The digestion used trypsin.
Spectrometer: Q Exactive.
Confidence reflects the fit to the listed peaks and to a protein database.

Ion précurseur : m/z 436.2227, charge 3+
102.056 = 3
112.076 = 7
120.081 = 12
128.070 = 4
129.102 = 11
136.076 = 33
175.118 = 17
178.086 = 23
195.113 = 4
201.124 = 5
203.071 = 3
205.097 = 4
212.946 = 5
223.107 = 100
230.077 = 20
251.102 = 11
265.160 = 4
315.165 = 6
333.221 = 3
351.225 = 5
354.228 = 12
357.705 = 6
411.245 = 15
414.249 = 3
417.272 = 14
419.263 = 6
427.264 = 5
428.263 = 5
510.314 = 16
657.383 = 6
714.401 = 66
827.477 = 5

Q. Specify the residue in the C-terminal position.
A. R, that is, arginine.

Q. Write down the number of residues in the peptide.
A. Residue count: 12.

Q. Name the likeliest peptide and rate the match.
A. SYGGDIGFVHVR [0.99]

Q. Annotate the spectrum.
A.
175.12	y1
411.25	y3
510.31	y4
657.38	y5
714.40	y6
357.71	y6^2
414.25	y7^2
251.10	b2
223.11	a2
205.10	GF internal
230.08	GGD internal
120.08	imm(F)
136.08	imm(Y)

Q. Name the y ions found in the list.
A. y1, y3, y4, y5, y6 and y7.